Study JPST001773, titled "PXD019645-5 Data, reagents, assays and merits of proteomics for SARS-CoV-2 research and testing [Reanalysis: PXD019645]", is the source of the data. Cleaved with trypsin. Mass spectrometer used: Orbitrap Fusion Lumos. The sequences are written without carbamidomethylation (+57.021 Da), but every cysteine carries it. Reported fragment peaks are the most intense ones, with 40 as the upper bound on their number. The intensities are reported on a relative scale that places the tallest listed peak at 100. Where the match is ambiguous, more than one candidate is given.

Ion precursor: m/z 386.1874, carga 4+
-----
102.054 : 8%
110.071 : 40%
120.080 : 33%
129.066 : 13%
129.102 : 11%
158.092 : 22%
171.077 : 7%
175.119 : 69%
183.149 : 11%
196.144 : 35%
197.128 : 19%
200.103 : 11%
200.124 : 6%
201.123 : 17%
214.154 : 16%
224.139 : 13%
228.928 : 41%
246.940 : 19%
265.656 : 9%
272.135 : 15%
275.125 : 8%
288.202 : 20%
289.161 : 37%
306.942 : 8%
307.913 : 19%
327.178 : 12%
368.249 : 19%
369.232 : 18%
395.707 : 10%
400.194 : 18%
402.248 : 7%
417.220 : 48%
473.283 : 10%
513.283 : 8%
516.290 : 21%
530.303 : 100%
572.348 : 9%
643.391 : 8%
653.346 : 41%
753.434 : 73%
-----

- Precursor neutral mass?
  The calculation (m/z − 1.00728) × 4 returns 1540.720 Da.

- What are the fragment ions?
  175.119 = y1+; 289.161 = y2+; 402.248 = y3+; 516.290 = y4+; 653.346 = y5+; 327.178 = y5++; 395.707 = y6++; 158.092 = y1-NH3+; 272.135 = y2-NH3+; 102.054 = immonium E; 110.071 = immonium H; 120.080 = immonium F

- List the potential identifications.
  KTDFEMHHNINR
Reliability: 99%

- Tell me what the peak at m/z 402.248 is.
  The ion at m/z 402.248 is y3+, corresponding to the last 3 residues (INR), charge 1+.

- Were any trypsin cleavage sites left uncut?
  The chain stayed uncut after K1, which makes 1.

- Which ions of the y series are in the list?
  y1, y2, y3, y4, y5 and y6.